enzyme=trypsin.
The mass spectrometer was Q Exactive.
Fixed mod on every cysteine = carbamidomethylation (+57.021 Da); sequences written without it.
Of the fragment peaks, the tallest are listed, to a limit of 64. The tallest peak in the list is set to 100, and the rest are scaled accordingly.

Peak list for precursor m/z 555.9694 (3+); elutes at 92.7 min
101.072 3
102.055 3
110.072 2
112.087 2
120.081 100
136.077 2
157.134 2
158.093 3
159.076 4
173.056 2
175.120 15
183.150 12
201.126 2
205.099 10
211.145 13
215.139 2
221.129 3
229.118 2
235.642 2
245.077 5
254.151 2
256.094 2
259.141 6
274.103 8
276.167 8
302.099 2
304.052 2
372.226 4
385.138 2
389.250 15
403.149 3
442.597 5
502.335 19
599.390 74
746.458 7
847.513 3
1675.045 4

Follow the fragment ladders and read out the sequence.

The precursor, m/z 555.9694 with charge state 3+, has neutral mass 1664.886 Da.

y fragments, read from the C-terminus, starting with one water and one proton (19.018):
y1 175.120: +156.102 = R
y2 276.167: +101.047 = T
y3 389.250: +113.083 = L/I
y4 502.335: +113.085 = L/I
y5 599.390: +97.055 = P
y6 746.458: +147.068 = F
y7 847.513: +101.055 = T
From the final y ion to the full peptide (MH+): 818.38 = a gap, not read here

The b series goes from the N-terminus, and its starting value is a proton (1.007):
b2 159.076: +158.069 = a gap that could be A + S, or G + T
b3 274.103: +115.027 = D
b4 403.149: +129.046 = E

Between the cleavages of b 403.149 and y 847.513, by the precursor mass: 416.24 = a gap, not read here

Result: [158.069]DE[416.24]TFPLLTR, incomplete where a mass is shown. Leu and Ile weigh the same, so both are written L.

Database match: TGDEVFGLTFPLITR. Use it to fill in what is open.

158.069 Da is TG, whose residues add up to 158.069.
416.24 Da is VFGL, whose residues add up to 416.242.
Total: 1664.877 Da calculated, 1664.886 Da from the precursor.

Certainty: secure
Ions assigned:
| m/z | ion |
|---|---|
| 102.055 | imm E |
| 112.087 | imm R-NH3 |
| 120.081 | imm F |
| 158.093 | y1-NH3 |
| 159.076 | b2 |
| 173.056 | int(GD) |
| 175.120 | y1 |
| 183.150 | int(PL-CO) |
| 201.126 | int(EV-CO) |
| 205.099 | int(FG) |
| 211.145 | int(PL) |
| 215.139 | int(LT) |
| 229.118 | int(EV) |
| 245.077 | int(DE) |
| 256.094 | b3-H2O |
| 259.141 | y2-NH3 |
| 274.103 | b3 |
| 276.167 | y2 |
| 302.099 | int(GDE) |
| 372.226 | y3-NH3 |
| 385.138 | b4-H2O |
| 389.250 | y3 |
| 403.149 | b4 |
| 502.335 | y4 |
| 599.390 | y5 |
| 746.458 | y6 |
| 847.513 | y7 |